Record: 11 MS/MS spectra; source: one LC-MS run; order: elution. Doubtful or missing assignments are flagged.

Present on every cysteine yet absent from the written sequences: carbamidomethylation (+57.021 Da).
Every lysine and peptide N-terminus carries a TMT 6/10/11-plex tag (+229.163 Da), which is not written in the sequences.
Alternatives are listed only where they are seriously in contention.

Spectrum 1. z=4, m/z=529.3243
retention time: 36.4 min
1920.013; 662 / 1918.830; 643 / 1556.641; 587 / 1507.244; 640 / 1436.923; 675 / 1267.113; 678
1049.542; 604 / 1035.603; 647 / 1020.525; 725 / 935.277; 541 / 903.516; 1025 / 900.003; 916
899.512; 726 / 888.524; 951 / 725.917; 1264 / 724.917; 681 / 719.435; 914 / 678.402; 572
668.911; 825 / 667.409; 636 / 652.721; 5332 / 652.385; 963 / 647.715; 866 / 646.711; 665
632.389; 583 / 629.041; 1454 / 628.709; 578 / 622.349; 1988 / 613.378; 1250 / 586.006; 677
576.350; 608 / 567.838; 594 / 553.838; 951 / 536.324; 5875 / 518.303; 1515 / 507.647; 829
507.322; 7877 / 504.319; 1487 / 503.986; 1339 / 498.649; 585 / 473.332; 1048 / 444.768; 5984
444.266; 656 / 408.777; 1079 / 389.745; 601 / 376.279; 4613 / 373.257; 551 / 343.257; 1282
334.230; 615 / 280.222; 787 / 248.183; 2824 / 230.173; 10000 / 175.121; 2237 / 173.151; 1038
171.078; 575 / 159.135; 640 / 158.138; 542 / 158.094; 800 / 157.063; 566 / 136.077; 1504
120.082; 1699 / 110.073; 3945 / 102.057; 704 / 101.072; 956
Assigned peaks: 376.279 [y1 +K]; 507.322 [y2 +M]; 622.349 [y3 +N[+0.9840]]; 613.378 [y6^2+ +FVK]; 888.524 [b4]; 444.768 [b4^2+]; 1035.603 [b5 +F]; 518.303 [b5^2+]; 567.838 [b6^2+ +V]; 536.324 [b8^3+ +KN[+0.9840]]; 719.435 [int DFVK]; 102.057 [E immonium]; 120.082 [F immonium]; 230.173 [cleaved tag]
Putative peptide: KGEDFVKN[+0.9840]MK selected as M+1 (90%)

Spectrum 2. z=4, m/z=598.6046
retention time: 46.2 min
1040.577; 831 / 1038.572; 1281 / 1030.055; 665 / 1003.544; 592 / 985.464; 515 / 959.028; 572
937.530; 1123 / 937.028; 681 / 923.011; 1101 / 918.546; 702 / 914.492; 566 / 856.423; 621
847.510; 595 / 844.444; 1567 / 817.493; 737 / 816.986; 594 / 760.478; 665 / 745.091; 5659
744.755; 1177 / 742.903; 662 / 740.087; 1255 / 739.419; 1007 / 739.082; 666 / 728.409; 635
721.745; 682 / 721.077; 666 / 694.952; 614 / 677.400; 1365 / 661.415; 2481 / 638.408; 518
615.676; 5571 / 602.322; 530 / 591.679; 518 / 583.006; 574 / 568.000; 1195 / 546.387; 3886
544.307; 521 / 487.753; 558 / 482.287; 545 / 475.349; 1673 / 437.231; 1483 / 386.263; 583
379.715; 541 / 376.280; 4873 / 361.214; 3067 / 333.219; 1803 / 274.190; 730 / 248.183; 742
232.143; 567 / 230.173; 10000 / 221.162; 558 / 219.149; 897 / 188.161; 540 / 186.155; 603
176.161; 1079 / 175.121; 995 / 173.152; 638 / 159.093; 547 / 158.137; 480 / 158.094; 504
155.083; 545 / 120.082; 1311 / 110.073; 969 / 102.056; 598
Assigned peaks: 376.280 [y1 +K]; 475.349 [y2 +V]; 546.387 [y3 +A]; 661.415 [y4 +D]; 760.478 [y5 +V]; 847.510 [y6 +S]; 918.546 [y7 +A]; 638.408 [y8^2+ +K]; 694.952 [y9^2+ +L]; 816.986 [y11^2+ +DE]; 677.400 [y15^3+]; 361.214 [b1 +M]; 602.322 [b4 +PSG]; 379.715 [b5^2+ +R]; 437.231 [b6^2+ +D]; 544.307 [b11^3+]; 923.011 [b13^2+ +VD]; 615.676 [b13^3+]; 856.423 [b6-17]; 985.464 [b7-17]; 728.409 [b9-17^2+]; 914.492 [b13-17^2+]; 333.219 [a1]; 102.056 [E immonium]; 230.173 [cleaved tag]; 817.493 [y11^2+ 13C]
Putative peptide: MPSGRDELKASVDAVK selected as M+1 (99%)

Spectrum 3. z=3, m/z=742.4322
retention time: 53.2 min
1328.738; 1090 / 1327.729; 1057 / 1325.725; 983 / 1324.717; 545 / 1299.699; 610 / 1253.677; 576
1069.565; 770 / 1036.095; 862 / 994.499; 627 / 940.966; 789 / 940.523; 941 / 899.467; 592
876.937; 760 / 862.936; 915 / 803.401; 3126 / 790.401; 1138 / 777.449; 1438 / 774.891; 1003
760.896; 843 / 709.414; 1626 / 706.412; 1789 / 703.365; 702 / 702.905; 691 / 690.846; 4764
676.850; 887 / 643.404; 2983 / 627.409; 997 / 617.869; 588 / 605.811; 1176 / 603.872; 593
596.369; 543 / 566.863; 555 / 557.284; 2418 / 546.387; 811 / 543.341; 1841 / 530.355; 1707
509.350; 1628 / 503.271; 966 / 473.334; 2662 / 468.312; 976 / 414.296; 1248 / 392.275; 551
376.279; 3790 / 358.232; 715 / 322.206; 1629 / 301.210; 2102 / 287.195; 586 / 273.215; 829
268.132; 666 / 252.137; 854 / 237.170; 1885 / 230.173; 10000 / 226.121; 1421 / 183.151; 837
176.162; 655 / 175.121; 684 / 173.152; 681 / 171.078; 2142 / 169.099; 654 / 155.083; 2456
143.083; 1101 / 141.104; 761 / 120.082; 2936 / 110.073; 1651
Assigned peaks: no ion series assigned
Putative peptide: unknown

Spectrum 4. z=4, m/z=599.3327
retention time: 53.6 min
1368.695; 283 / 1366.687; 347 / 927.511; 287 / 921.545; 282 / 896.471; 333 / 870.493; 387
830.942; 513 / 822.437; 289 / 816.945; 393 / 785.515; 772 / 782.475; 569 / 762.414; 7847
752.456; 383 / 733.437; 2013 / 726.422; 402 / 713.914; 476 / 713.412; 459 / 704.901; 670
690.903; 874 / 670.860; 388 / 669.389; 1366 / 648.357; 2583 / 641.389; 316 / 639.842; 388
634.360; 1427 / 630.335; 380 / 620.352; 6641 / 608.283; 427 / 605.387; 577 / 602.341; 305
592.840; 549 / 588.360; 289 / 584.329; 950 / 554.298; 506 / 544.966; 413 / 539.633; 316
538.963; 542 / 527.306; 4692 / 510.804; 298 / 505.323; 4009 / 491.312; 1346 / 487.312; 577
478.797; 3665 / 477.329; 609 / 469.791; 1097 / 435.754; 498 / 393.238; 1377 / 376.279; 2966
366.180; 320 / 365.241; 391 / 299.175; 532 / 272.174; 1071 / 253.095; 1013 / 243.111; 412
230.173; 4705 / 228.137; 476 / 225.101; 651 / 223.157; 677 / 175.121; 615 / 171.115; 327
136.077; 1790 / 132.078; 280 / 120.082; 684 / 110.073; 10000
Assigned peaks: 376.279 [y1 +K]; 505.323 [y2 +E]; 620.352 [y3 +D]; 733.437 [y4 +I]; 870.493 [y5 +H]; 435.754 [y5^2+]; 670.860 [y9^2+]; 393.238 [b1 +Y]; 669.389 [b3 +LY]; 782.475 [b4 +L]; 469.791 [b5^2+ +R]; 527.306 [b6^2+ +N[+0.9840]]; 584.329 [b7^2+ +N]; 648.357 [b8^2+ +Q]; 704.901 [b9^2+ +I]; 762.414 [b10^2+ +D]; 830.942 [b11^2+ +H]; 554.298 [b11^3+]; 630.335 [b13^3+ +ID]; 487.312 [y2-18]; 602.341 [y3-18]; 921.545 [b5-17]; 639.842 [b8-17^2+]; 822.437 [b11-17^2+]; 365.241 [a1]; 641.389 [a3]; 225.101 [int DH-28]; 243.111 [int NQ]; 253.095 [int DH]; 366.180 [int IDH]; 110.073 [H immonium]; 136.077 [Y immonium]; 230.173 [cleaved tag]
Putative peptide: YLYLRN[+0.9840]NQIDHIDEK selected as M+1 (90%)

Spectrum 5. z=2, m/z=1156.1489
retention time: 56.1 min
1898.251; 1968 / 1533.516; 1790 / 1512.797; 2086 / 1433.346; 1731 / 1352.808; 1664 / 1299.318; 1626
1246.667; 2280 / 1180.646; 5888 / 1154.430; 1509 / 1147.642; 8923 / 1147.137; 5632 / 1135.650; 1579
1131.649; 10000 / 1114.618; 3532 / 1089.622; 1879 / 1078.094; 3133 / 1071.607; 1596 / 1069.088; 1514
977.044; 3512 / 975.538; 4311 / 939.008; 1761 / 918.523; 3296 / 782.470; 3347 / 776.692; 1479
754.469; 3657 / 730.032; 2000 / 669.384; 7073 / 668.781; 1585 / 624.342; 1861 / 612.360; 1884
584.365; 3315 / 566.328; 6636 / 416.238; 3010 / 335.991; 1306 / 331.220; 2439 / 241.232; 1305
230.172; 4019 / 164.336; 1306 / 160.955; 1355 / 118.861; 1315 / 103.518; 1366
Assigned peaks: 918.523 [y10]; 1131.649 [y12 +GR]; 566.328 [y12^2+]; 1246.667 [y13 +D]; 977.044 [y21^2+]; 416.238 [b2 +EG]; 612.360 [b4 +PV]; 669.384 [b5 +G]; 782.470 [b6 +L]; 1180.646 [b10]; 1069.088 [b21^2+]; 1114.618 [y12-17]; 1512.797 [y16-17]; 331.220 [a1]; 584.365 [a4]; 754.469 [a6]; 1147.137 [precursor-18^2+]; 1147.642 [precursor-17^2+]; 230.172 [cleaved tag]
Putative peptide: EGPVGLP[+15.9949]GIDGRPGPIGPAGPR (35%)

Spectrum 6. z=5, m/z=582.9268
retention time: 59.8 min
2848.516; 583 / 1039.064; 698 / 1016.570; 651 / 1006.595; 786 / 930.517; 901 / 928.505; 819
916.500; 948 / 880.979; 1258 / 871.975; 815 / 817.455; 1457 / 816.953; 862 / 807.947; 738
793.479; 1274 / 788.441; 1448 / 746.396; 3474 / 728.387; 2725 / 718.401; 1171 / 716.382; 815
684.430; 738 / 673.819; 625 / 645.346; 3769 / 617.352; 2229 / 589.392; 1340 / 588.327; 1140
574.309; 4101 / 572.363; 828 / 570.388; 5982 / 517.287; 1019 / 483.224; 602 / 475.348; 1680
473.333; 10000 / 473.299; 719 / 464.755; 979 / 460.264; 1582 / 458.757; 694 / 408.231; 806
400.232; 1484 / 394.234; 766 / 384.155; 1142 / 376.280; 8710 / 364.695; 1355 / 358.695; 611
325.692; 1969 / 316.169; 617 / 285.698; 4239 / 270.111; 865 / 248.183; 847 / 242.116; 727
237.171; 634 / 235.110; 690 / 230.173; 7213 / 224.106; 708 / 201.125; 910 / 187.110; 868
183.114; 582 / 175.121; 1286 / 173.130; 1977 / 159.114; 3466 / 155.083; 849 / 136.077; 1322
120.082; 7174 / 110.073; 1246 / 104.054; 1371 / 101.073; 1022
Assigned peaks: 376.280 [y1 +K]; 473.333 [y2 +P]; 237.171 [y2^2+]; 570.388 [y3 +P]; 285.698 [y3^2+]; 684.430 [y4 +N]; 460.264 [b2 +TE]; 517.287 [b3 +G]; 574.309 [b4 +G]; 645.346 [b5 +A]; 746.396 [b6 +T]; 816.953 [b12^2+]; 880.979 [b13^2+ +Q]; 930.517 [b14^2+ +V]; 728.387 [b6-18]; 928.505 [b8-18]; 807.947 [b12-18^2+]; 871.975 [b13-18^2+]; 1039.064 [b16-17^2+]; 617.352 [a5]; 718.401 [a6]; 173.130 [int TV-28]; 183.114 [int TV-18]; 201.125 [int TV]; 235.110 [int FS]; 473.299 [int KD]; 572.363 [int VKD]; 588.327 [int KDD]; 716.382 [int KDDQ]; 101.073 [Q immonium]; 104.054 [M immonium]; 120.082 [F immonium]; 230.173 [cleaved tag]; 817.455 [b12^2+ 13C]
Putative peptide: TEGGATVTVKDDQVFSMNPPK selected as M+2 (99%)

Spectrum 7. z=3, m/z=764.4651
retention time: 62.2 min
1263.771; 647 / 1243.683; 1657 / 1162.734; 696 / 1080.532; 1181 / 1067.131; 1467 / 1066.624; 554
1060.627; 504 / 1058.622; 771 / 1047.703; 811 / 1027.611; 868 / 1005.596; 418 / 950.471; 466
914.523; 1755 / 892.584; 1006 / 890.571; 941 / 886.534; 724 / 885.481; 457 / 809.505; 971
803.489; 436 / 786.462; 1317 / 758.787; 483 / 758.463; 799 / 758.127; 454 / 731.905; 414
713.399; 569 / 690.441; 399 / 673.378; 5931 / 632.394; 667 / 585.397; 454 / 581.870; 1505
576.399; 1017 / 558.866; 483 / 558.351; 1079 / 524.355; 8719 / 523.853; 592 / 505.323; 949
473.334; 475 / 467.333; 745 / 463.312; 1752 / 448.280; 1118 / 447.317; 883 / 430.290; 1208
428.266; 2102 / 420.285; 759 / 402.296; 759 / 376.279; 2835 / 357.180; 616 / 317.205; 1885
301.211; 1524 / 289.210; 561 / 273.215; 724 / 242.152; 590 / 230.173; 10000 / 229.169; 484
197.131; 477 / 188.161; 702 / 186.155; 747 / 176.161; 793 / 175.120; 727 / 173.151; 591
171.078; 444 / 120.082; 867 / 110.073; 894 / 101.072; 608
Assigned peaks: 376.279 [y1 +K]; 463.312 [y2 +S]; 576.399 [y3 +I]; 467.333 [y4^2+ +K]; 1047.703 [y5 +N]; 524.355 [y5^2+]; 1162.734 [y6 +N[+0.9840]]; 581.870 [y6^2+]; 1263.771 [y7 +T]; 632.394 [y7^2+]; 809.505 [y10^2+ +LQL]; 317.205 [b1 +S]; 430.290 [b2 +L]; 558.351 [b3 +Q]; 673.378 [b4 +D]; 786.462 [b5 +L]; 914.523 [b6 +Q]; 1027.611 [b7 +L]; 1243.683 [b9 +TN[+0.9840]]; 289.210 [a1]; 402.296 [a2]; 886.534 [a6]; 758.127 [precursor-18^3+]; 758.463 [precursor-17^3+]; 242.152 [int LQ]; 357.180 [int LQD]; 585.397 [int NKI]; 101.072 [Q immonium]; 230.173 [cleaved tag]
Putative peptide: SLQDLQLTN[+0.9840]NKISK selected as M+1 (90%)

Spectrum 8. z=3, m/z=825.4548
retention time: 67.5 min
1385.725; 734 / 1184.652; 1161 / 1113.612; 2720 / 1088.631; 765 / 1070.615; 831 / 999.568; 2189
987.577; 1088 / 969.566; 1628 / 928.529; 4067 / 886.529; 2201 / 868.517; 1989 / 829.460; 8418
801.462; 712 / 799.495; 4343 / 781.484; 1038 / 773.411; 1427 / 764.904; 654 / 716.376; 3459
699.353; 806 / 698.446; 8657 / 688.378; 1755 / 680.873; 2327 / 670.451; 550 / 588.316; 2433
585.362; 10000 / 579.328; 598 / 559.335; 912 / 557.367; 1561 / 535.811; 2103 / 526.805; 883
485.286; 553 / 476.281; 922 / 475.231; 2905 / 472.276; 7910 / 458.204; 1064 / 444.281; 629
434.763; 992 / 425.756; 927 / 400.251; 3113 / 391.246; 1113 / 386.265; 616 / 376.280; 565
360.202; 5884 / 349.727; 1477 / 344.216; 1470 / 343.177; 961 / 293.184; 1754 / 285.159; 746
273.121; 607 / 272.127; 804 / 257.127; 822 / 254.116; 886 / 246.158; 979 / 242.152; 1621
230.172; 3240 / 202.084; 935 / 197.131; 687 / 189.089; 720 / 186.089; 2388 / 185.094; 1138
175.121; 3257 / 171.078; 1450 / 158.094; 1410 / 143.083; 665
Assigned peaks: 175.121 [y1 +R]; 246.158 [y2 +A]; 360.202 [y3 +N]; 475.231 [y4 +D]; 588.316 [y5 +I]; 716.376 [y6 +Q]; 829.460 [y7 +L]; 928.529 [y8 +V]; 999.568 [y9 +A]; 1113.612 [y10 +N]; 1184.652 [y11 +A]; 1385.725 [y13 +SN]; 344.216 [b1 +N]; 472.276 [b2 +Q]; 585.362 [b3 +I]; 698.446 [b4 +I]; 799.495 [b5 +T]; 886.529 [b6 +S]; 987.577 [b7 +T]; 1088.631 [b8 +T]; 158.094 [y1-17]; 343.177 [y3-17]; 458.204 [y4-17]; 699.353 [y6-17]; 781.484 [b5-18]; 868.517 [b6-18]; 969.566 [b7-18]; 1070.615 [b8-18]; 444.281 [a2]; 557.367 [a3]; 670.451 [a4]; 171.078 [int TS-18]; 186.089 [int NA]; 189.089 [int TS]; 202.084 [int SN]; 242.152 [int QI]; 257.127 [int ANA]; 273.121 [int SNA]; 285.159 [int NAV]; 230.172 [cleaved tag]
Putative peptide: NQIITSTTSNANAVLQIDNAR selected as M+1 (99%)

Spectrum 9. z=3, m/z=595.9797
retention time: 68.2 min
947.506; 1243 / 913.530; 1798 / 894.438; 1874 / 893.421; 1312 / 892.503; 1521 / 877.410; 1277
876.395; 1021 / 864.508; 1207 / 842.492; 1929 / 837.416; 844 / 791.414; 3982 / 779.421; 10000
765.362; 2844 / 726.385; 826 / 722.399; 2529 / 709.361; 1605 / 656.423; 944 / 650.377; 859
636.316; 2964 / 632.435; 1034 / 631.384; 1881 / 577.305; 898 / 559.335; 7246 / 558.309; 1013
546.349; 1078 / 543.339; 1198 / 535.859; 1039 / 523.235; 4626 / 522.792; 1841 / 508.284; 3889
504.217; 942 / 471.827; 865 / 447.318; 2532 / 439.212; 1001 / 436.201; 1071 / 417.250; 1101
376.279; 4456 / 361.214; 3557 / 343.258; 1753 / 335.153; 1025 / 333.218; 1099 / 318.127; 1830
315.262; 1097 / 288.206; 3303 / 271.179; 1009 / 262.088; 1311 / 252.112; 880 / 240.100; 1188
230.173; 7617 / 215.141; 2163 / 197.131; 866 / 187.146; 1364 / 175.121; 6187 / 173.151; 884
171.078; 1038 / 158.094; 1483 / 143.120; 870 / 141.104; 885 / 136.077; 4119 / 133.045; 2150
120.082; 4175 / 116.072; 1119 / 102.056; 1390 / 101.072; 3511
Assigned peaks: 175.121 [y1 +R]; 288.206 [y2 +I]; 417.250 [y3 +E]; 631.384 [y5 +TL]; 791.414 [y6 +C]; 947.506 [y8 +GV]; 361.214 [b1 +M]; 508.284 [b2 +F]; 709.361 [b4 +SN]; 837.416 [b5 +Q]; 894.438 [b6 +G]; 158.094 [y1-17]; 271.179 [y2-17]; 577.305 [b3-18]; 877.410 [b6-17]; 333.218 [a1]; 504.217 [int CTLE]; 101.072 [Q immonium]; 102.056 [E immonium]; 120.082 [F immonium]; 133.045 [C(cam) immonium]; 230.173 [cleaved tag]
Putative peptide: MFSNQGVCTLEIR selected as M+2 (99%)

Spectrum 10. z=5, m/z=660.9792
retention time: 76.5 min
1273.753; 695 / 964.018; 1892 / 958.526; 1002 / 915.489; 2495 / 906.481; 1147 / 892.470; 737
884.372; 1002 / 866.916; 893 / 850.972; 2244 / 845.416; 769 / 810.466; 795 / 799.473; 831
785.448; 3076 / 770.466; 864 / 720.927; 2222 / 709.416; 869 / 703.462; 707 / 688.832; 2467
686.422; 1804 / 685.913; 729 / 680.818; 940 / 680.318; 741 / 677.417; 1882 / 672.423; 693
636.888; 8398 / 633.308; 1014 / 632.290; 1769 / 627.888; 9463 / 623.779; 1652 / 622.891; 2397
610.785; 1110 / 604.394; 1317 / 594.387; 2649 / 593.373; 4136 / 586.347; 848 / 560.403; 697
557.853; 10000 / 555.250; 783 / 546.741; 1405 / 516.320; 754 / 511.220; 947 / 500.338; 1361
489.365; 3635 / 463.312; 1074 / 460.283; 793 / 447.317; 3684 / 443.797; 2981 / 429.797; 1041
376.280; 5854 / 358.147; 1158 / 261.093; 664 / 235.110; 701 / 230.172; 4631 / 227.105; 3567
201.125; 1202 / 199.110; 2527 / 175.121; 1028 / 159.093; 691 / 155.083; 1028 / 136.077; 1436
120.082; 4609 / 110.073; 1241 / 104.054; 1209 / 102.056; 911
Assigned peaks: 376.280 [y1 +K]; 489.365 [y2 +I]; 604.394 [y3 +D]; 703.462 [y4 +V]; 720.927 [y11^2+]; 785.448 [y12^2+ +E]; 850.972 [y13^2+ +M]; 915.489 [y14^2+ +E]; 964.018 [y15^2+ +P]; 443.797 [b4^2+]; 500.338 [b5^2+ +I]; 557.853 [b6^2+ +D]; 593.373 [b7^2+ +A]; 636.888 [b8^2+ +S]; 686.422 [b9^2+ +V]; 799.473 [b11^2+ +PE]; 906.481 [y14-18^2+]; 677.417 [b9-18^2+]; 155.083 [int GP]; 199.110 [int PE-28]; 227.105 [int PE]; 261.093 [int EM]; 358.147 [int PEM]; 102.056 [E immonium]; 104.054 [M immonium]; 230.172 [cleaved tag]
Putative peptide: LKGEIDASVPEMEADLRGPQVDIK selected as M+3 (99%)

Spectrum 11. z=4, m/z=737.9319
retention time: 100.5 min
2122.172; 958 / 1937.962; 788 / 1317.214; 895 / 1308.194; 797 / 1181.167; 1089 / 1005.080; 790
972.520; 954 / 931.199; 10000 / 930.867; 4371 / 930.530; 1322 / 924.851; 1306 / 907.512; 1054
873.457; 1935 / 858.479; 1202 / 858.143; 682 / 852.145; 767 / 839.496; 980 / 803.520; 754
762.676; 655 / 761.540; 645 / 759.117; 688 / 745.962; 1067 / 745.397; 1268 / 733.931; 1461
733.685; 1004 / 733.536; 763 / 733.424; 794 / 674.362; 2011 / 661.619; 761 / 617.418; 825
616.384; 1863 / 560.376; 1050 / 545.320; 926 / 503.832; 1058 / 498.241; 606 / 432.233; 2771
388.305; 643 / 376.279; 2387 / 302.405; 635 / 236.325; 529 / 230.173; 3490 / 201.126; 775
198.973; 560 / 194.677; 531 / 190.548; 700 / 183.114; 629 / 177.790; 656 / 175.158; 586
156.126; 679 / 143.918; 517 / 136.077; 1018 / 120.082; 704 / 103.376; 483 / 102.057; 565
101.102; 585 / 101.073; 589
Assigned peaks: 376.279 [y1 +K]; 733.536 [y2 +K]; 503.832 [y4^2+ +CL]; 560.376 [y5^2+ +L]; 745.962 [y8^2+ +EEL]; 616.384 [y11^3+ +SLR]; 839.496 [y17^3+]; 432.233 [b2 +SD]; 545.320 [b3 +L]; 674.362 [b4 +E]; 745.397 [b5 +A]; 873.457 [b6 +Q]; 972.520 [b7 +V]; 858.143 [b18^3+]; 733.424 [precursor-17^4+]; 101.073 [Q immonium]; 102.057 [E immonium]; 230.173 [cleaved tag]; 858.479 [b18^3+ 13C]
Putative peptide: SDLEAQVESLREELLCLKK selected as M+1 (99%)

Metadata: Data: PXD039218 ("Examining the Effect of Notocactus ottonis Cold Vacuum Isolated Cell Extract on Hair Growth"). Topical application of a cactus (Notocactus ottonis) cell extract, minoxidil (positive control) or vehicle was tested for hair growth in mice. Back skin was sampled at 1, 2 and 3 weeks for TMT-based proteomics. Sample details: organism: Mus musculus; material: skin; treatment: vehicle (propylene glycol, ethanol, water); time: 1 week; fraction: 4. Digestion was done with trypsin. Peptides were fragmented with HCD and the spectra were recorded on Q Exactive.